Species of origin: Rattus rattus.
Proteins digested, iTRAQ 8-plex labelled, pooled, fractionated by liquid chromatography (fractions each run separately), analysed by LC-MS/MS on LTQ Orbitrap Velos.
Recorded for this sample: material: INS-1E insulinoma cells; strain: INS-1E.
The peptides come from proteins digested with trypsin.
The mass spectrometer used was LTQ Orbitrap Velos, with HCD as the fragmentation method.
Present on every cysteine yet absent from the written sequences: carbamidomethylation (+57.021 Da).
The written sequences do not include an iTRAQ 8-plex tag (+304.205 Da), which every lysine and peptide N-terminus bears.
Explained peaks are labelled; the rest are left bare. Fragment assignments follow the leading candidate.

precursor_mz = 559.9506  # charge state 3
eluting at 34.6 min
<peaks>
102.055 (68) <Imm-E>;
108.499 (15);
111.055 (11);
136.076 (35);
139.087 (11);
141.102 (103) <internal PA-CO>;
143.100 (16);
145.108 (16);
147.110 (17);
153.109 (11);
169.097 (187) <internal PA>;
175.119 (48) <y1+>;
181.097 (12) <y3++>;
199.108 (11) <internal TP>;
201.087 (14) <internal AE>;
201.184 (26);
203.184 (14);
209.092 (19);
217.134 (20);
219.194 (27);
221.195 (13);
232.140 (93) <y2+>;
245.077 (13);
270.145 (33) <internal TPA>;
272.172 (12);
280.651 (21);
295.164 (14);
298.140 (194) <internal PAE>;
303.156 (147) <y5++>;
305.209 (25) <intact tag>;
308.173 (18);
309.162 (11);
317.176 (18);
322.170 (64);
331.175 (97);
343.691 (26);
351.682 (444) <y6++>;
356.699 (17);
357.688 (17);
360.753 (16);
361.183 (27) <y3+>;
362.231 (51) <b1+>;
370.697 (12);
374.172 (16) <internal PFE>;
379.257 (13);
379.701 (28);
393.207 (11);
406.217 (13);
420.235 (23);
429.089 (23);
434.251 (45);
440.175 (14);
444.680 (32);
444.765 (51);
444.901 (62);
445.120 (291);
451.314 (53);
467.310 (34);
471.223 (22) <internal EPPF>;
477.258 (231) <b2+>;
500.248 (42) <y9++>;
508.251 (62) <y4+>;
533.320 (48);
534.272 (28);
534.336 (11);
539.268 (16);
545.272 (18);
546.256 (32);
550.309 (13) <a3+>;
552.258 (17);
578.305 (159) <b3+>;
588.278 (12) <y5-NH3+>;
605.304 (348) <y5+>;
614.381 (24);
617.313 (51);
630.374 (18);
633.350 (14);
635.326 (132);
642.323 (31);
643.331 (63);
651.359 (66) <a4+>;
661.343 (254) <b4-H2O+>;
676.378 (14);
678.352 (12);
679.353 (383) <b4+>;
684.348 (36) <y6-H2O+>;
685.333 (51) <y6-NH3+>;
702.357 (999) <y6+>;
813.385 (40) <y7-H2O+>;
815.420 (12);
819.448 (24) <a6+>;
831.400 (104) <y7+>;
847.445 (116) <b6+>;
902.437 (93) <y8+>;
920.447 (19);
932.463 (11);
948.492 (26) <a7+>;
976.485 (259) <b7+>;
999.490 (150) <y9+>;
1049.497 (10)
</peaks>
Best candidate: GDTTPAEPPFEGR
Chance of being right: 99%
Modifications: only the fixed ones | Elemental formula: C66[13C]7H112N19[15N]O25 | Theoretical neutral mass: 1676.8313 Da | Precursor mass error: -0.8 ppm | Intensity explained: 73% | Cleavages seen: 12 of 12 | Protein: Basal cell adhesion molecule (Bcam, Q9ESS6) | Order not shown by the fragments: none